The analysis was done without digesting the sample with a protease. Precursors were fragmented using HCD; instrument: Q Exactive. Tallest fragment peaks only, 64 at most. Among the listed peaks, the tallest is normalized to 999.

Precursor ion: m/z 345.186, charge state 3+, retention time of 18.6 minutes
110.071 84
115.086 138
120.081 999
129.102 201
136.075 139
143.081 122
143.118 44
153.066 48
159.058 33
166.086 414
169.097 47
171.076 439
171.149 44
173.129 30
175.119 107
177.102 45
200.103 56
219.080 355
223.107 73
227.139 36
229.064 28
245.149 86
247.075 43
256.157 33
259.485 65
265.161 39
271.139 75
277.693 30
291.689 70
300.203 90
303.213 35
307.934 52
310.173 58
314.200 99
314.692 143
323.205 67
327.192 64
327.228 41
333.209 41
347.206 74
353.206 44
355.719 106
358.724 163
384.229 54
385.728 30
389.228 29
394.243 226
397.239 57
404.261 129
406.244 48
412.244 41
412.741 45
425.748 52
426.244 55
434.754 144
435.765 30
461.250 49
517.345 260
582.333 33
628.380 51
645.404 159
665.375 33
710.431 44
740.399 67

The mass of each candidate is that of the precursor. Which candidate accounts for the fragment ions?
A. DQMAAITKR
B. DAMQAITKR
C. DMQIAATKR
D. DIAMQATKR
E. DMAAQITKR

Candidate E, DMAAQITKR. Matched ions (b and y): 4 for A, 5 for B, 5 for C, 3 for D and 9 for E.

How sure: 99%
Annotation:
y1: 175.119
a2: 219.080
b2-H2O: 229.064
b2: 247.075
internal AAQ: 271.139
y2: 303.213
y5-H2O++: 314.200
y5-NH3++: 314.692
y5++: 323.205
y6++: 358.724
y7-NH3++: 385.728
y7++: 394.243
y3: 404.261
y4: 517.345
y5-NH3: 628.380
y5: 645.404